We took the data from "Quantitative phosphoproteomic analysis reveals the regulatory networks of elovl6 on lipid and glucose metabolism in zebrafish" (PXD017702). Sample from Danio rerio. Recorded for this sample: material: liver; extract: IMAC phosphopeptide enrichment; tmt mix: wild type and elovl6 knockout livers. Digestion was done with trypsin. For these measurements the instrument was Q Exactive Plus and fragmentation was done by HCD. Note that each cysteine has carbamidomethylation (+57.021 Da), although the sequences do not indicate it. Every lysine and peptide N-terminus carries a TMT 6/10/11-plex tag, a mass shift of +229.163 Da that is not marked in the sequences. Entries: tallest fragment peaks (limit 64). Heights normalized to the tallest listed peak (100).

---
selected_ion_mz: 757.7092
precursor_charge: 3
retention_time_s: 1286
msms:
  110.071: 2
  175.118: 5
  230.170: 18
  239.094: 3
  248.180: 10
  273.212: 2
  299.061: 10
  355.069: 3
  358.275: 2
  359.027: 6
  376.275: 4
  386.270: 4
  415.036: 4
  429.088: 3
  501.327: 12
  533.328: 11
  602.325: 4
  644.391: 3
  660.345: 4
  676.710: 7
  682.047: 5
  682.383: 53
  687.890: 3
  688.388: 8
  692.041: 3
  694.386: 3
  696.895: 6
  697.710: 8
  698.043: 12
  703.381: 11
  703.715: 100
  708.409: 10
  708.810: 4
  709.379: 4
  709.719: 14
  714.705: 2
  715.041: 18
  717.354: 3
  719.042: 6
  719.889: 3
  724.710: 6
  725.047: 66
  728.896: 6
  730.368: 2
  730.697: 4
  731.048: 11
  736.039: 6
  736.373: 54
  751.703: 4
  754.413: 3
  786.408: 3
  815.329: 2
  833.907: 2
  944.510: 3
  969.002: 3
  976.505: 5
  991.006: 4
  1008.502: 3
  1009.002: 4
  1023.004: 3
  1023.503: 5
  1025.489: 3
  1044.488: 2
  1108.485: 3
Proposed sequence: RM(+15.99)S(+79.97)DEFDKGQM(+15.99)K [good]
Modified residues: oxidation on M2, phosphorylation on S3 and oxidation on M11 | Chemical formula: C84[13C]12H159N21[15N]3O32PS2 | Theoretical neutral mass: 2270.1045 Da | Precursor error: +0.6 ppm
Peak assignments: 725.047 parent-H3PO4^3+; 736.373 parent-CH4SO^3+; 230.170 intact tag; 501.327 y5-CH4SO^2+; 533.328 y5^2+; 728.896 y8^2+; 696.895 y8-CH4SO^2+; 751.703 parent-H2O^3+; 376.275 y1; 602.325 b3-H3PO4; 386.270 b1; 754.413 y9-CH4SO^2+; 1108.485 b7-H3PO4; 719.889 y8-H2O^2+; 786.408 y9^2+; 717.354 b4-H3PO4; 644.391 y4-CH4SO; 358.275 a1; 815.329 b4